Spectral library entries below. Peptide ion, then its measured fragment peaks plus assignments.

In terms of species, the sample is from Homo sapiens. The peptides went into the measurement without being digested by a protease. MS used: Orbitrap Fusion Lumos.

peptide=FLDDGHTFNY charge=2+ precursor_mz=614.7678
110.072; 114 [Imm-H]
120.081; 932 [Imm-F]
129.103; 56
136.076; 350 [Imm-Y]
140.119; 85
182.082; 159 [y1]
233.166; 981 [a2]
261.161; 229 [b2]
296.125; 72 [y2]
329.151; 113
425.144; 120 [internal DDGH]
526.191; 183
649.297; 64
655.250; 102
673.261; 141
738.324; 77 [y6]
758.356; 264
768.335; 68 [b7-18]
786.355; 1000
787.305; 163
788.290; 145
853.351; 112 [y7]
871.446; 144
899.442; 358
901.377; 57
905.419; 56 [a8]
915.404; 76 [b8-18]
923.358; 85
933.414; 121 [b8]
950.368; 125 [y8-18]
951.355; 208 [y8-17]
968.378; 931 [y8]
1030.435; 62 [b9-17]
1046.509; 73
1047.456; 117 [b9]
1048.444; 405
1064.442; 61 [y9-17]
1081.462; 274 [y9]
1183.511; 67
1227.585; 139
Conf.: 0.99

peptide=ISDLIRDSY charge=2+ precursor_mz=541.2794
136.076; 18 [Imm-Y]
165.055; 14
173.129; 87 [a2]
182.082; 54 [y1]
201.124; 90 [b2]
253.119; 20
298.141; 31 [b3-18]
316.151; 79 [b3]
401.241; 20 [a4]
429.236; 21 [b4]
601.260; 11
653.328; 185 [y5]
698.422; 11 [b6]
700.365; 19
714.345; 18
715.347; 44
766.412; 193 [y6]
787.397; 19
800.436; 15
813.450; 22 [b7]
827.429; 11
828.432; 60
871.481; 13
881.439; 580 [y7]
899.475; 46
950.461; 76 [y8-18]
968.471; 1000 [y8]
978.455; 38
1063.545; 11
1081.555; 10 [precursor]
Conf.: 0.99